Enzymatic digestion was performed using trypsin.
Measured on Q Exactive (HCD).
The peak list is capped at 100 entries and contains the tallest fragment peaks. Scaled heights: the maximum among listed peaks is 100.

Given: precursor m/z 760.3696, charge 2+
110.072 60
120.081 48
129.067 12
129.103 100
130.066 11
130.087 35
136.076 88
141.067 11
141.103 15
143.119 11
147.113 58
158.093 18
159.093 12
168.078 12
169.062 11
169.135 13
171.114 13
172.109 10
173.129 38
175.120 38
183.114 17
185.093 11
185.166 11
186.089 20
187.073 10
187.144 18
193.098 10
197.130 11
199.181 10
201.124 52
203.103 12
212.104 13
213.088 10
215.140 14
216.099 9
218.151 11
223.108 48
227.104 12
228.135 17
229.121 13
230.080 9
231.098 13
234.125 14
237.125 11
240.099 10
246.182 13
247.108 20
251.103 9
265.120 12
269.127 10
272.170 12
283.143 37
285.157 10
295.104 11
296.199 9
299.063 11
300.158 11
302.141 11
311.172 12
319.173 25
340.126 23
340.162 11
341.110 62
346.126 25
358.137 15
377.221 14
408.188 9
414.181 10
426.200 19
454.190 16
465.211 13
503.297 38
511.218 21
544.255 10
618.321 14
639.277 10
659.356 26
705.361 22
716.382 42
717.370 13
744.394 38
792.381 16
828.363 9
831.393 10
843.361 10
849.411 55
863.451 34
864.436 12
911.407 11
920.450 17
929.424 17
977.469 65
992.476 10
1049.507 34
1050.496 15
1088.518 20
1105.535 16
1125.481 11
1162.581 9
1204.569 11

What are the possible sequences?
QGGDLGEFGPGQMVK
Match probability: 0.99

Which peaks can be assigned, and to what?
y1 147.113, y2 246.182, y3 377.221, y6 659.356, y7 716.382, y8 863.451, y9 992.476, y10 1049.507, y11 1162.581, b2 186.089, b4 358.137, y1-H2O 129.103, y1-NH3 130.087, b2-H2O 168.078, b2-NH3 169.062, b4-H2O 340.126, b4-NH3 341.110, b5-NH3 454.190, b6-NH3 511.218, b7-H2O 639.277, b9-H2O 843.361, b12-H2O 1125.481, a2 158.093, internal GPG 212.104, internal GGD 230.080, internal PGQ 283.143, internal LGE 300.158, internal GPGQ 340.162, internal PGQM 414.181, Imm-F 120.081

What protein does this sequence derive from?
Peptidyl-prolyl cis-trans isomerase C (Rotamase C) (ppiC, Q1Q6H8, Kuenenia stuttgartiensis), residues 45 to 59.

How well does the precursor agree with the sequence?
m/z calculated: 760.3641. Resulting error: +7.2 ppm.

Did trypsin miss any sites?
No.

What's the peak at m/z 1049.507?
m/z 1049.507 is due to y10, that is, the last 10 residues (GEFGPGQMVK), charge 1+.